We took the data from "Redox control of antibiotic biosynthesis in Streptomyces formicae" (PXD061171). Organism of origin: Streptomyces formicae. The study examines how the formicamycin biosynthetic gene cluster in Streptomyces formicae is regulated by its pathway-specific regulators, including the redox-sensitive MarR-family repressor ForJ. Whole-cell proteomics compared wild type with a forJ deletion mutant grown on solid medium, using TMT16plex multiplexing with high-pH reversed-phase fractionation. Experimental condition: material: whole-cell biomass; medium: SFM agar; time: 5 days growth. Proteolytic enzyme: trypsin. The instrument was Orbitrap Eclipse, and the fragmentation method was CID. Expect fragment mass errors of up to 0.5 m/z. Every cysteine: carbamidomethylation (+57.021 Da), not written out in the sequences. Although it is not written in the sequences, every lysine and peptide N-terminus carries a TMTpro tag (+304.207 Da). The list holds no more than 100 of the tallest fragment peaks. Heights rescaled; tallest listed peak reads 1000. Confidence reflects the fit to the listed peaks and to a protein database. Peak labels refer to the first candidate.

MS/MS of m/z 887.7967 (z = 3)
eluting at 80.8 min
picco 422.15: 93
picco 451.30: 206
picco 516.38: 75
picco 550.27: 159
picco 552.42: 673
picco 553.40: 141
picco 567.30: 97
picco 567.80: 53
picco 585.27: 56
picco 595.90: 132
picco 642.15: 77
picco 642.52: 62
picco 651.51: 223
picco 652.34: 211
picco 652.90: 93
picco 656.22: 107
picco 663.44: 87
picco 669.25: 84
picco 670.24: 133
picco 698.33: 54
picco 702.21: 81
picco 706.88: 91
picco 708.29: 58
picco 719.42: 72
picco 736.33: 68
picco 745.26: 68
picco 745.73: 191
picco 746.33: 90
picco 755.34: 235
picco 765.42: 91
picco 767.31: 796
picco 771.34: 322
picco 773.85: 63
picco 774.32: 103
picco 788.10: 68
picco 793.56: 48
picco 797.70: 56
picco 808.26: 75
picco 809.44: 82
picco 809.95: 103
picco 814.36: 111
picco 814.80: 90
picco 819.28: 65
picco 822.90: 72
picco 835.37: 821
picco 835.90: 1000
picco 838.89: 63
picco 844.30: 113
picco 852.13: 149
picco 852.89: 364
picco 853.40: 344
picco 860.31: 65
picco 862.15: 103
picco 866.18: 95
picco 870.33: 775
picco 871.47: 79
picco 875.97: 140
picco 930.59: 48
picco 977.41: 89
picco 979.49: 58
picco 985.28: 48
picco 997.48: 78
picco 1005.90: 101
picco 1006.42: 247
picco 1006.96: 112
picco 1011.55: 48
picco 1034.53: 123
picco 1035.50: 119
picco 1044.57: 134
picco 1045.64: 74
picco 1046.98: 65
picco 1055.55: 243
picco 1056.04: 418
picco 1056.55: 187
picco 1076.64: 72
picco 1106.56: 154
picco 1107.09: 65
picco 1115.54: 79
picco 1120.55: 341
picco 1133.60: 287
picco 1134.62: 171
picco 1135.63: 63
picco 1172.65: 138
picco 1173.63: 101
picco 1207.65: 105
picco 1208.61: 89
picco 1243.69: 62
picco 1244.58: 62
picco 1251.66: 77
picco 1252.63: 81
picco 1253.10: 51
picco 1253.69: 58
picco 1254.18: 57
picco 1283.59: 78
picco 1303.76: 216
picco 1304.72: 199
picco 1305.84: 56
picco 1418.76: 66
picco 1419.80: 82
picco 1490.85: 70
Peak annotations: 451.30: y1; 552.42: y2; 651.51: y3; 1044.57: y6; 1172.65: y8; 1243.69: y9; 814.80: y13++; 719.42: b4; 1034.53: b7; 1133.60: b8; 1303.76: b10; 1418.76: b11; 745.73: b12++; 773.85: b13++; 809.44: b14++; 1005.90: b17++; 1055.55: b18++; 553.40: y2 iso1; 1045.64: y6 iso1; 1134.62: b8 iso1; 1173.63: y8 iso1; 1304.72: b10 iso1
Proposed peptide: ADEVDTVVGLDAGADDYVTK
Reliability: high, 90%
Measured neutral mass: 2660.368 Da
Order taken from the database: A1-V4, D5-V7, G9-L10, D15-Y17